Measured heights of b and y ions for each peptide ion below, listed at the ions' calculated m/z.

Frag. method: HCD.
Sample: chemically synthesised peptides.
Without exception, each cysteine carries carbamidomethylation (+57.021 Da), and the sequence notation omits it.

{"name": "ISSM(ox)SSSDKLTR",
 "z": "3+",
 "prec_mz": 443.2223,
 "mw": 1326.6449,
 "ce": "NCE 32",
 "data": {"175.12": [20, "y(1)"], "201.12": [19, "b(2)"], "259.18": [2, "y(4) 2+"], "276.17": [18, "y(2)"], "360.21": [5, "y(6) 2+"], "389.25": [21, "y(3)"], "403.72": [9, "y(7) 2+"], "447.24": [28, "y(8) 2+"], "517.35": [32, "y(4)"], "520.76": [42, "y(9) 2+"], "564.27": [43, "y(10) 2+"], "607.79": [100, "y(11) 2+"], "632.37": [14, "y(5)"], "719.40": [38, "y(6)"], "806.44": [48, "y(7)"], "893.47": [88, "y(8)"], "1040.50": [4, "y(9)"]}}

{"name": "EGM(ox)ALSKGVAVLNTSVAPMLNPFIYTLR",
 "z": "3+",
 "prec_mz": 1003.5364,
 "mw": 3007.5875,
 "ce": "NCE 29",
 "data": {"175.12": [5, "y(1)"], "288.20": [2, "y(2)"], "334.11": [6, "b(3)"], "389.25": [6, "y(3)"], "405.14": [6, "b(4)"], "480.74": [4, "b(10) 2+"], "518.23": [9, "b(5)"], "530.28": [8, "b(11) 2+"], "552.31": [16, "y(4)"], "586.82": [6, "b(12) 2+"], "605.26": [4, "b(6)"], "643.84": [12, "b(13) 2+"], "665.40": [4, "y(5)"], "682.87": [34, "y(11) 2+"], "694.37": [14, "b(14) 2+"], "718.39": [13, "y(12) 2+"], "733.35": [3, "b(7)"], "737.88": [3, "b(15) 2+"], "812.47": [2, "y(6)"], "822.93": [3, "b(17) 2+"], "889.44": [9, "b(9)"], "909.52": [40, "y(7)"], "960.48": [12, "b(10)"], "1023.56": [28, "y(8)"], "1059.55": [18, "b(11)"], "1136.65": [14, "y(9)"], "1172.63": [10, "b(12)"], "1267.69": [4, "y(10)"], "1286.68": [3, "b(13)"], "1364.74": [100, "y(11)"], "1435.78": [29, "y(12)"], "1534.85": [5, "y(13)"], "1621.88": [2, "y(14)"], "1644.86": [4, "b(17)"]}}

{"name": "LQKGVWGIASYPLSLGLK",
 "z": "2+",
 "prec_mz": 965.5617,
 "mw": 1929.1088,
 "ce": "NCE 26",
 "data": {"147.11": [5, "y(1)"], "242.15": [36, "b(2)"], "260.20": [4, "y(2)"], "317.22": [16, "y(3)"], "370.24": [12, "b(3)"], "427.27": [15, "b(4)"], "430.30": [6, "y(4)"], "517.33": [10, "y(5)"], "526.33": [58, "b(5)"], "630.42": [2, "y(6)"], "712.41": [44, "b(6)"], "727.47": [44, "y(7)"], "769.44": [14, "b(7)"], "835.97": [5, "b(16) 2+"], "844.99": [100, "y(16) 2+"], "882.52": [34, "b(8)"], "890.53": [18, "y(8)"], "892.51": [4, "b(17) 2+"], "909.02": [10, "y(17) 2+"], "953.56": [20, "b(9)"], "977.57": [33, "y(9)"], "1040.59": [8, "b(10)"], "1048.60": [59, "y(10)"], "1161.69": [14, "y(11)"], "1203.65": [14, "b(11)"], "1218.71": [63, "y(12)"], "1404.79": [67, "y(13)"], "1413.79": [3, "b(13)"], "1500.82": [2, "b(14)"], "1503.86": [6, "y(14)"], "1560.88": [27, "y(15)"], "1613.91": [3, "b(15)"], "1688.97": [5, "y(16)"]}}

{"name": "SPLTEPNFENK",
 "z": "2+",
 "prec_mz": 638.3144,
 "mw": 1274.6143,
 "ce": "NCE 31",
 "data": {"147.11": [4, "y(1)"], "185.09": [36, "b(2)"], "261.16": [16, "y(2)"], "298.18": [21, "b(3)"], "374.68": [2, "y(6) 2+"], "390.20": [6, "y(3)"], "399.22": [12, "b(4)"], "528.27": [10, "b(5)"], "537.27": [10, "y(4)"], "546.27": [2, "y(9) 2+"], "594.80": [19, "y(10) 2+"], "651.31": [5, "y(5)"], "739.36": [2, "b(7)"], "748.36": [100, "y(6)"], "877.41": [26, "y(7)"], "886.43": [1, "b(8)"], "978.45": [67, "y(8)"], "1015.47": [1, "b(9)"], "1091.54": [27, "y(9)"], "1129.52": [1, "b(10)"]}}

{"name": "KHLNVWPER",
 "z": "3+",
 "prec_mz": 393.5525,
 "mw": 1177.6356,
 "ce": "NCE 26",
 "data": {"175.12": [16, "y(1)"], "201.11": [7, "y(3) 2+"], "247.15": [2, "b(4) 2+"], "266.16": [3, "b(2)"], "294.15": [1, "y(4) 2+"], "296.68": [1, "b(5) 2+"], "304.16": [3, "y(2)"], "379.25": [2, "b(3)"], "389.72": [6, "b(6) 2+"], "401.21": [100, "y(3)"], "493.29": [3, "b(4)"], "587.29": [13, "y(4)"], "592.36": [21, "b(5)"], "686.36": [1, "y(5)"], "778.44": [1, "b(6)"], "800.40": [1, "y(6)"]}}

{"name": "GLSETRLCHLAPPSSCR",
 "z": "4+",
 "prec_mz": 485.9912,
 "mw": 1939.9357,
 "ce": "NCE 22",
 "data": {"171.11": [14, "b(2)"], "211.59": [1, "y(3) 2+"], "258.14": [1, "b(3)"], "303.64": [1, "y(5) 2+"], "335.15": [2, "y(2)"], "352.16": [44, "y(6) 2+"], "387.68": [1, "y(7) 2+"], "389.87": [1, "b(10) 3+"], "413.55": [3, "b(11) 3+"], "422.18": [11, "y(3)"], "445.90": [2, "b(12) 3+"], "478.25": [1, "b(13) 3+"], "507.26": [1, "b(14) 3+"], "509.21": [12, "y(4)"], "518.93": [2, "y(13) 3+"], "527.76": [3, "b(9) 2+"], "561.94": [4, "y(14) 3+"], "584.30": [8, "b(10) 2+"], "590.95": [100, "y(15) 3+"], "606.27": [12, "y(5)"], "619.82": [56, "b(11) 2+"], "668.35": [8, "b(12) 2+"], "703.32": [15, "y(6)"], "774.36": [3, "y(7)"]}}

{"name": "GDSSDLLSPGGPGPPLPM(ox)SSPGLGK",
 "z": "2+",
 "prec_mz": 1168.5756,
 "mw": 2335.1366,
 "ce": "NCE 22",
 "data": {"204.13": [15, "y(2)"], "471.29": [54, "y(5)"], "558.32": [11, "y(6)"], "575.23": [22, "b(6)"], "645.36": [12, "y(7)"], "688.31": [49, "b(7)"], "775.35": [97, "b(8)"], "781.41": [49, "y(17) 2+"], "824.92": [43, "y(18) 2+"], "881.46": [15, "y(19) 2+"], "889.44": [90, "y(9)"], "929.42": [9, "b(10)"], "986.44": [32, "b(11)"], "1099.58": [12, "y(11)"], "1140.52": [27, "b(13)"], "1196.63": [24, "y(12)"], "1350.71": [36, "y(14)"], "1447.71": [39, "b(16)"], "1561.80": [100, "y(17)"], "1648.84": [32, "y(18)"]}}

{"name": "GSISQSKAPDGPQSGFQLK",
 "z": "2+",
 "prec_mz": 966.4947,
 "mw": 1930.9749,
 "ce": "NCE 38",
 "data": {"145.06": [5, "b(2)"], "147.11": [18, "y(1)"], "258.14": [15, "b(3)"], "260.20": [22, "y(2)"], "345.18": [36, "b(4)"], "388.26": [13, "y(3)"], "473.24": [9, "b(5)"], "481.26": [2, "y(9) 2+"], "535.32": [14, "y(4)"], "560.27": [11, "b(6)"], "587.30": [3, "y(11) 2+"], "592.35": [25, "y(5)"], "622.82": [2, "y(12) 2+"], "679.38": [41, "y(6)"], "688.36": [6, "b(7)"], "730.38": [2, "y(14) 2+"], "759.40": [58, "b(8)"], "904.49": [25, "y(8)"], "961.51": [97, "y(9)"], "971.48": [8, "b(10)"], "1028.50": [9, "b(11)"], "1076.54": [15, "y(10)"], "1173.59": [100, "y(11)"], "1244.63": [42, "y(12)"], "1372.72": [10, "y(13)"], "1459.75": [10, "y(14)"]}}

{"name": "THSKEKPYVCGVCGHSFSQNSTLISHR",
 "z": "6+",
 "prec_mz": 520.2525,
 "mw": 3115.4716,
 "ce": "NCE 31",
 "data": {"175.12": [25, "y(1)"], "200.11": [2, "y(3) 2+"], "239.11": [47, "b(2)"], "256.65": [9, "y(4) 2+"], "312.18": [10, "y(2)"], "313.19": [12, "y(5) 2+"], "326.15": [8, "b(3)"], "356.19": [2, "b(6) 2+"], "363.72": [10, "y(6) 2+"], "399.21": [87, "y(3)"], "407.23": [14, "y(7) 2+"], "429.88": [2, "b(11) 3+"], "454.24": [3, "b(4)"], "464.25": [14, "y(8) 2+"], "486.25": [19, "b(8) 2+"], "512.29": [100, "y(4)"], "516.24": [4, "b(13) 3+"], "528.28": [2, "y(9) 2+"], "535.79": [29, "b(9) 2+"], "577.61": [7, "y(15) 3+"], "580.94": [9, "b(15) 3+"], "609.95": [12, "b(16) 3+"], "610.63": [10, "y(16) 3+"], "615.80": [8, "b(10) 2+"], "625.38": [56, "y(5)"], "644.31": [39, "b(11) 2+"], "658.97": [6, "b(17) 3+"], "682.98": [11, "y(18) 3+"], "687.98": [15, "b(18) 3+"], "711.38": [7, "b(6)"], "726.43": [24, "y(6)"], "730.67": [7, "b(19) 3+"], "757.38": [3, "y(13) 2+"], "813.46": [7, "y(7)"], "865.91": [3, "y(15) 2+"], "927.50": [4, "y(8)"]}}

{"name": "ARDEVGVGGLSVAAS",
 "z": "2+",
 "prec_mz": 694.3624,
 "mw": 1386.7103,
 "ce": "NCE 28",
 "data": {"106.05": [13, "y(1)"], "177.09": [47, "y(2)"], "248.12": [30, "y(3)"], "343.17": [3, "b(3)"], "347.19": [13, "y(4)"], "364.19": [1, "b(7) 2+"], "392.70": [5, "b(8) 2+"], "421.21": [24, "b(9) 2+"], "434.22": [11, "y(5)"], "472.22": [19, "b(4)"], "477.75": [46, "b(10) 2+"], "521.27": [100, "b(11) 2+"], "547.31": [2, "y(6)"], "570.80": [38, "b(12) 2+"], "571.28": [54, "b(5)"], "604.33": [2, "y(7)"], "606.32": [65, "b(13) 2+"], "628.30": [16, "b(6)"], "641.84": [15, "b(14) 2+"], "661.35": [8, "y(8)"], "727.37": [100, "b(7)"], "784.39": [26, "b(8)"], "817.44": [5, "y(10)"], "841.42": [56, "b(9)"], "954.50": [69, "b(10)"], "1041.53": [86, "b(11)"], "1140.60": [79, "b(12)"], "1211.64": [49, "b(13)"], "1282.68": [2, "b(14)"]}}

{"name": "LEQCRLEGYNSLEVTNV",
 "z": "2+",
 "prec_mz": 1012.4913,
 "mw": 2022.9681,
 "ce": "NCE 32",
 "data": {"232.13": [62, "y(2)"], "243.13": [33, "b(2)"], "333.18": [47, "y(3)"], "432.25": [13, "y(4)"], "632.29": [18, "b(10) 2+"], "675.81": [87, "b(11) 2+"], "687.32": [10, "b(5)"], "732.35": [11, "b(12) 2+"], "796.87": [13, "b(13) 2+"], "800.41": [32, "b(6)"], "929.45": [100, "b(7)"], "986.47": [17, "b(8)"], "1149.54": [55, "b(9)"], "1263.58": [37, "b(10)"], "1350.61": [42, "b(11)"], "1463.69": [37, "b(12)"], "1592.74": [47, "b(13)"]}}

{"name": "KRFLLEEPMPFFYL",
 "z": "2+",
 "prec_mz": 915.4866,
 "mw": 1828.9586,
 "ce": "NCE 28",
 "data": {"132.10": [1, "y(1)"], "285.20": [2, "b(2)"], "295.17": [28, "y(2)"], "432.27": [2, "b(3)"], "442.23": [8, "y(3)"], "507.29": [4, "b(8) 2+"], "545.36": [5, "b(4)"], "572.81": [11, "b(9) 2+"], "589.30": [1, "y(4)"], "621.34": [9, "b(10) 2+"], "658.44": [8, "b(5)"], "686.35": [51, "y(5)"], "694.87": [46, "b(11) 2+"], "768.41": [100, "b(12) 2+"], "787.48": [16, "b(6)"], "817.40": [2, "y(6)"], "849.94": [82, "b(13) 2+"], "914.45": [13, "y(7)"], "916.53": [31, "b(7)"], "1013.58": [2, "b(8)"], "1043.49": [4, "y(8)"], "1144.62": [65, "b(9)"], "1388.74": [11, "b(11)"], "1535.81": [5, "b(12)"]}}

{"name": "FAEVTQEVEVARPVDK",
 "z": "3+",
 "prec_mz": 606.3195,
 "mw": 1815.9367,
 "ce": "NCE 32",
 "data": {"147.11": [13, "y(1)"], "219.11": [100, "b(2)"], "262.14": [16, "y(2)"], "343.20": [1, "y(6) 2+"], "348.16": [50, "b(3)"], "361.21": [1, "y(3)"], "392.74": [3, "y(7) 2+"], "447.22": [5, "b(4)"], "457.26": [6, "y(8) 2+"], "458.26": [18, "y(4)"], "506.79": [10, "y(9) 2+"], "548.27": [1, "b(5)"], "571.31": [13, "y(10) 2+"], "614.36": [15, "y(5)"], "635.34": [18, "y(11) 2+"], "676.33": [1, "b(6)"], "685.40": [31, "y(6)"], "685.87": [64, "y(12) 2+"], "735.40": [25, "y(13) 2+"], "784.47": [28, "y(7)"], "799.92": [29, "y(14) 2+"], "805.37": [2, "b(7)"], "835.44": [16, "y(15) 2+"], "913.51": [48, "y(8)"], "1012.58": [34, "y(9)"], "1141.62": [34, "y(10)"], "1269.68": [7, "y(11)"], "1370.73": [7, "y(12)"]}}